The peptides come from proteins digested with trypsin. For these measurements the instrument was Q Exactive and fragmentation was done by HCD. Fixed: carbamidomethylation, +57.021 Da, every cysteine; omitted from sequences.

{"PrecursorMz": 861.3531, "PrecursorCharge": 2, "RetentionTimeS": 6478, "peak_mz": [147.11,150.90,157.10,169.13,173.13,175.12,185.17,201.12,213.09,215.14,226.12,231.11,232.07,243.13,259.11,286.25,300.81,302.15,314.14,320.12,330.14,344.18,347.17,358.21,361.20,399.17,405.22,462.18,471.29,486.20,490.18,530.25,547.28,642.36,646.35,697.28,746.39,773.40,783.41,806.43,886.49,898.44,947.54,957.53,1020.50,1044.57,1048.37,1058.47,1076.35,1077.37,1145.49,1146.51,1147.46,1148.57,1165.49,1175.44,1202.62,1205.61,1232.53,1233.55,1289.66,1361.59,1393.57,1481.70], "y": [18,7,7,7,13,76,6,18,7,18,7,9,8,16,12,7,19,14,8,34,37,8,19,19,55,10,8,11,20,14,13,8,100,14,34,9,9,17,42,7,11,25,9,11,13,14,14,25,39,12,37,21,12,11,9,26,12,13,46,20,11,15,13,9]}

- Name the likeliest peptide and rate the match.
  (pyro)-QFACSSCDHVWWR - 99%

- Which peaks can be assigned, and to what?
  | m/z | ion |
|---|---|
| 175.12 | y1 |
| 361.20 | y2 |
| 547.28 | y3 |
| 646.35 | y4 |
| 783.41 | y5 |
| 898.44 | y6 |
| 1058.47 | y7 |
| 1145.49 | y8 |
| 1232.53 | y9 |
| 259.11 | b2 |
| 330.14 | b3 |
| 490.18 | b4 |
| 1076.35 | b9 |
| 1175.44 | b10 |
| 344.18 | y2-17 |
| 530.25 | y3-17 |
| 231.11 | a2 |
| 302.15 | a3 |
| 462.18 | a4 |
| 1048.37 | a9 |
| 232.07 | internal AC |

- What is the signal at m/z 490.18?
  The identity of the m/z 490.18 peak is b4: the first 4 residues (QFAC), charge 1+.

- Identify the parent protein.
  Shiftless antiviral inhibitor of ribosomal frameshifting protein homolog (Shfl, Q5RJN4), residues 109 to 121 (other genes whose proteins hold it: 1).

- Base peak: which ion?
  The signal at m/z 547.28 is annotated y3: the last 3 residues (WWR), charge 1+.

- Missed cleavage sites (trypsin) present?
  Missed cleavages: none.